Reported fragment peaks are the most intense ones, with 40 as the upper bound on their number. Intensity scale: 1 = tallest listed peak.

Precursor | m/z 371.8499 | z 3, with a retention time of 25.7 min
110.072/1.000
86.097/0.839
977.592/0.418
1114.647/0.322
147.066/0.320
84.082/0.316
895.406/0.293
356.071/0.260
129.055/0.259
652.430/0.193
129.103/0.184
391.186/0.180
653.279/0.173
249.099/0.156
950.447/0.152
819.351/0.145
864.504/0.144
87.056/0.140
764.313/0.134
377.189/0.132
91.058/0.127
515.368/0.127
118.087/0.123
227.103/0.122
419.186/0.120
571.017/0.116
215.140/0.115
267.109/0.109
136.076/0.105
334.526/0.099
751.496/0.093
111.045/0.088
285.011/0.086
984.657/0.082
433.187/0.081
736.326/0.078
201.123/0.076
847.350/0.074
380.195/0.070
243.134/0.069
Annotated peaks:
y1: 118.087
b2: 243.134
b3: 380.195
b6^2+: 391.186
b7: 895.406
y2-H2O: 201.123
a2: 215.140
Imm-L/I: 86.097
Imm-N: 87.056
Imm-H: 110.072
Imm-Y: 136.076
Interpretation: LEHYTHNTV (confidence 0.99)
Precursor error: +2.5 ppm
Matched intensity: 39%
Source protein: Serine/threonine-protein phosphatase 2B catalytic subunit gamma isoform (PPP3CC, P48454)
Location: 241-249
Precursor neutral mass: 1112.528 Da

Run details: Species: Homo sapiens. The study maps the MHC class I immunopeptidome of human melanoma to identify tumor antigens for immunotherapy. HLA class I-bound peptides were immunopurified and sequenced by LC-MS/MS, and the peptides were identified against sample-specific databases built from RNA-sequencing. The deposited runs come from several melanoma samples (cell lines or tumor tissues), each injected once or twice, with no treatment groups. Experimental condition: extract: MHC class I immunoprecipitated peptides. No enzymatic digestion preceded the measurement of these peptides. For these measurements the instrument was orbitrap.